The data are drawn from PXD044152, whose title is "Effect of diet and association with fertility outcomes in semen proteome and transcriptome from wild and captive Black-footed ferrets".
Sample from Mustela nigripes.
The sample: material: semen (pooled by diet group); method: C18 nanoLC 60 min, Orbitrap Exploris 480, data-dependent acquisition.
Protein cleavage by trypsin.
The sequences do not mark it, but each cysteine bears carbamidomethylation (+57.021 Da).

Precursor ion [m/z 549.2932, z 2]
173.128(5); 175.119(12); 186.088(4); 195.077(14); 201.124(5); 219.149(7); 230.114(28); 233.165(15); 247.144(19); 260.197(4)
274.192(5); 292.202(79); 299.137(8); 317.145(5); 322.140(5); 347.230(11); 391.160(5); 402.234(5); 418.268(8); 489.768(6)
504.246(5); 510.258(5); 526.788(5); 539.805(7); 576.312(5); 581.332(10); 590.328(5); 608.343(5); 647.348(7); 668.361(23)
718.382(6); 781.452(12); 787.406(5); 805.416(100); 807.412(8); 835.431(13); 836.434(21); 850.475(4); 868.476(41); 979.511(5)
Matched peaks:
260.197	y2 +LK
347.230	y3 +S
418.268	y4 +A
581.332	y5 +Y
668.361	y6 +S
781.452	y7 +L
868.476	y8 +S
230.114	b2 +TQ
317.145	b3 +S
850.475	y8-H2O
979.511	y9-NH3
489.768	y9-H2O++
299.137	b3-H2O
322.140	internal SYA
Sequence: TQSLSYASLK
Assignment confidence: 99%
Mods: none | Formula: C48H80N12O17 | Precursor mass error: -4.2 ppm | Share of listed intensity explained: 31% | Cleavages seen: 7 of 9 | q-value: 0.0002 | From protein: A-kinase anchor protein 4 (AKAP4, A0A8U0MUB6) | Position in protein: 434-443 | Neutral mass: 1096.572 Da | Stretches of unproven order: T1-Q2, L9-K10